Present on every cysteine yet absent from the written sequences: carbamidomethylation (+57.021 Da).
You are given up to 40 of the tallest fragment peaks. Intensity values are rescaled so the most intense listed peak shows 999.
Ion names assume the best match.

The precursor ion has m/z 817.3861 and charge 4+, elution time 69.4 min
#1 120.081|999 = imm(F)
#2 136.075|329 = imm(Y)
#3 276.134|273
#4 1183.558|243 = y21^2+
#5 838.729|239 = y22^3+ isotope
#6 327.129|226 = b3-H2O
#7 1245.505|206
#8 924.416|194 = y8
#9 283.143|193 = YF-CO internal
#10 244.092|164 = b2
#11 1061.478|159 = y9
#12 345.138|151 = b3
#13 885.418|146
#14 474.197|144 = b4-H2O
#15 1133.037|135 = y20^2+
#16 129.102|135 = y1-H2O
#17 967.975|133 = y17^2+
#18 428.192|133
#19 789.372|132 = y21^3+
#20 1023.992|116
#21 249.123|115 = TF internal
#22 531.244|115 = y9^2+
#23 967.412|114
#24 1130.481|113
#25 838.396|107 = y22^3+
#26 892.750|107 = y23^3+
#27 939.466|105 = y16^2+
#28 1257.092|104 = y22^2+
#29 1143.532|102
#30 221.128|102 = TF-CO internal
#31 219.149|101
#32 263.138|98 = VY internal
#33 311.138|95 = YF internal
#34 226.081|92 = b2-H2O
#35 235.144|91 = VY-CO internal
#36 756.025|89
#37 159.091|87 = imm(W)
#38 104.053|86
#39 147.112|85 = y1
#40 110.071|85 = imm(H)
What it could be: {"ENTFVYFTSDQGPHLEQIVHGEYQGGWK": "probable, 90%"}
Explained intensity: 77% | Source protein: Uncharacterized protein LOC116287108 (LOC116287108, A0A6P8HA61) | Order not fixed by the main ion series: E1-N2, F4-V5, S9-Q11, P13-V19, G21-W27

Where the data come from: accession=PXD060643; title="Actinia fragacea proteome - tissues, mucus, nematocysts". Derived from Actinia fragacea. Sample conditions: material: nematocysts; extract: SDT buffer protein extract, trypsin digest. Digested with trypsin. Acquired on Q Exactive HF.